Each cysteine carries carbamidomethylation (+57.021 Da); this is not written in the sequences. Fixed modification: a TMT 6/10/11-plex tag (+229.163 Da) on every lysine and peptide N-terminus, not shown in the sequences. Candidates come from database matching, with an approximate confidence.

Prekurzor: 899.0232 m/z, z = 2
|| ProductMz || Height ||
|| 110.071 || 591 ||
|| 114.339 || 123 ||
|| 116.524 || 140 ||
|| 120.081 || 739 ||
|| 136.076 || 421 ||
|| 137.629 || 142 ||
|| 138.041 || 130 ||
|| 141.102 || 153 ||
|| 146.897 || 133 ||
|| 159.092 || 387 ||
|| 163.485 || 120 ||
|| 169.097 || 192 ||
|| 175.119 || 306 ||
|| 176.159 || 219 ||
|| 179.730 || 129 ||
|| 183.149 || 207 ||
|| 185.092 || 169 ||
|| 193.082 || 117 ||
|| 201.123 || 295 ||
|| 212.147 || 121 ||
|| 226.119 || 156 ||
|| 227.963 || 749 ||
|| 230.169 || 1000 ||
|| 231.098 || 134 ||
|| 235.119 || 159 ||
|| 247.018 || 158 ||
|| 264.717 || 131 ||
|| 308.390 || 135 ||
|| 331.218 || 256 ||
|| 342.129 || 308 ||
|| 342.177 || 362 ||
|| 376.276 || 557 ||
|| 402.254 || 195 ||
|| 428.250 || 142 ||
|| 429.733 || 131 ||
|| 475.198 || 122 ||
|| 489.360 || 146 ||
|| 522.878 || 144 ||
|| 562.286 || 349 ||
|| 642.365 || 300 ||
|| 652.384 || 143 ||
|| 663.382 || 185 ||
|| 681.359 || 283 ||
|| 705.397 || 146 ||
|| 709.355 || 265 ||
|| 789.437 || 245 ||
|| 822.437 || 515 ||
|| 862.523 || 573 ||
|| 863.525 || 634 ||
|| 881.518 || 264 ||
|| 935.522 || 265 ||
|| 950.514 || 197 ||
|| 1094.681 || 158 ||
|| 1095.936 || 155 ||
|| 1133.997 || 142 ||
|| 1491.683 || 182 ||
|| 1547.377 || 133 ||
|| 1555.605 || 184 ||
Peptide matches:
1) TACFLIPLFEK - secure, 99%
PTMs: only the fixed ones; Chemical formula: C80[13C]8H139N15[15N]2O20S; Protein match: ATP-dependent RNA helicase DDX54 (CG6994, Q8SY39); Position in protein: 90-100; Protein's organism: Drosophila melanogaster; Measured neutral mass: 1796.032 Da; Order not fixed by the main ion series: P7-L8, F9-E10
Fragment ions: 120.081: Imm-F | 230.169: intact tag | 331.218: b1 | 376.276: y1 | 402.254: b2 | 562.286: b3 | 652.384: y3 | 681.359: a4 | 709.355: b4 | 822.437: b5 | 862.523: y5 | 863.525: y5+i | 935.522: b6

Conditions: Source species: Drosophila melanogaster. Conditions of this sample: material: embryos; time: 18-24 h after egg laying; extract: anti-HA immunoprecipitation; mixed conditions: BRWD3-HA IP and Oregon-R control IP, 3 replicates each. Proteolysis: trypsin. The instrument was Orbitrap Fusion, and the fragmentation method was HCD.